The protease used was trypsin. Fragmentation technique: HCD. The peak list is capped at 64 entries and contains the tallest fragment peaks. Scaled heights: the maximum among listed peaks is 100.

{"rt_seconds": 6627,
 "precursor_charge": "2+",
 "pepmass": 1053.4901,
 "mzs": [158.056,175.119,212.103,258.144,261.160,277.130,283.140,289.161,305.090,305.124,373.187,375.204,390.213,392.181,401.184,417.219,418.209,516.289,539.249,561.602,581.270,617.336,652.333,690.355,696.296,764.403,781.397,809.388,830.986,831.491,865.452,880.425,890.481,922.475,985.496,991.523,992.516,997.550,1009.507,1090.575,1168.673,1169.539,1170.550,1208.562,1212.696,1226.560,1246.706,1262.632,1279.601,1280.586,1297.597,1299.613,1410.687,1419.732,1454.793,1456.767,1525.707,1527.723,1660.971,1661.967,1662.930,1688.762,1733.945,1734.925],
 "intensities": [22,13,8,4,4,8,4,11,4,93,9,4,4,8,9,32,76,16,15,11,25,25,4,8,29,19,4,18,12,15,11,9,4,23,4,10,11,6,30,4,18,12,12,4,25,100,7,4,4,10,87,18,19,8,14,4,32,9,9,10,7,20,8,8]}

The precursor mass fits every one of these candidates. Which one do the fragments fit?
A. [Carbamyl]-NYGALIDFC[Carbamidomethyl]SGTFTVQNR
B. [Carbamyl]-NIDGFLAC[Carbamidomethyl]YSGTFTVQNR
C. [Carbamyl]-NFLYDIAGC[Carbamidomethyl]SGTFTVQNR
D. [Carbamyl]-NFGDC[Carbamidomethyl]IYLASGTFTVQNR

C, sequence [Carbamyl]-NFLYDIAGC[Carbamidomethyl]SGTFTVQNR.

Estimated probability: 0.99
Identified fragments:
| m/z | ion |
|---|---|
| 158.056 | b(1) |
| 175.119 | y(1) |
| 261.160 | internal FL |
| 277.130 | a(2) |
| 289.161 | y(2) |
| 305.090 | internal GC[Carbamidomethyl]S |
| 305.124 | b(2) |
| 390.213 | a(3) |
| 392.181 | internal LYD |
| 401.184 | b(3)-NH3 |
| 417.219 | y(3) |
| 418.209 | b(3) |
| 516.289 | y(4) |
| 539.249 | internal FLYD |
| 581.270 | b(4) |
| 617.336 | y(5) |
| 696.296 | b(5) |
| 764.403 | y(6) |
| 809.388 | b(6) |
| 865.452 | y(7) |
| 880.425 | b(7) |
| 922.475 | y(8) |
| 1009.507 | y(9) |
| 1169.539 | y(10) |
| 1170.550 | y(10) iso1 |
| 1226.560 | y(11) |
| 1297.597 | y(12) |
| 1410.687 | y(13) |
| 1525.707 | y(14) |
| 1688.762 | y(15) |